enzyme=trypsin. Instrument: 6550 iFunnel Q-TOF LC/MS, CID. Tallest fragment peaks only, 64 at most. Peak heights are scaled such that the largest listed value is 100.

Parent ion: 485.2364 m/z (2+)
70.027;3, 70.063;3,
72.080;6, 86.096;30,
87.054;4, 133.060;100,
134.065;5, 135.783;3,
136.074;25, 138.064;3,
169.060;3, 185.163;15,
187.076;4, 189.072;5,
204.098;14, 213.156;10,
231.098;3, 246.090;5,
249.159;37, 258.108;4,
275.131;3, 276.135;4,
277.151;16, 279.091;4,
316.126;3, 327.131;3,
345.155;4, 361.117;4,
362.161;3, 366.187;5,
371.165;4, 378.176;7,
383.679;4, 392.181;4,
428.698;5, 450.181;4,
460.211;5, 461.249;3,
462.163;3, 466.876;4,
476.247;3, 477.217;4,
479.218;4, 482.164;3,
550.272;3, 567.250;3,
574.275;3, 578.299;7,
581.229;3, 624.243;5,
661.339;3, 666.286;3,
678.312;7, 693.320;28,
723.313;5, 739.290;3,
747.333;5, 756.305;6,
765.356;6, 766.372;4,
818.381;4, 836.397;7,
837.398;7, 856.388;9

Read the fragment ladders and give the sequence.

Neutral mass 968.458 Da (precursor m/z 485.2364, 2+).

The y ions, taken from the C-terminus, build up from water plus a proton (19.018):
y? 378.176: +359.158 = an unresolved gap
y? 578.299: +200.123 = a mass that would fit L/I + S, or T + V
y? 693.320: +115.021 = D
y? 856.388: +163.068 = Y
How far from the last y ion to MH+? 113.08 = L/I

Reading from the N-terminal end, the b series starts at a proton (1.007):
b2 277.151: +276.144 = a mass that would fit L/I + Y
b3 392.181: +115.030 = D
b4 479.218: +87.037 = S

Given the precursor mass, the b ion at 479.218 and the y ion at 378.176 break bonds that are 113.08 apart: L/I

Combined: LYDSL<359.158>. These steps give only the mass of each gap. Any L could be I.

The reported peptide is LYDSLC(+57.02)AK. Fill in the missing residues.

359.158 = C(+57.02)AK (calculated 359.163)
Total: 968.464 Da calculated, 968.458 Da from the precursor.

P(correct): 90%
Marked peaks: {"imm(L/I)": 86.096, "imm(Y)": 136.074, "a2": 249.159, "b2": 277.151, "y3": 378.176, "b3": 392.181, "y7^2+": 428.698, "b4": 479.218, "y5": 578.299, "y6": 693.320, "y7": 856.388}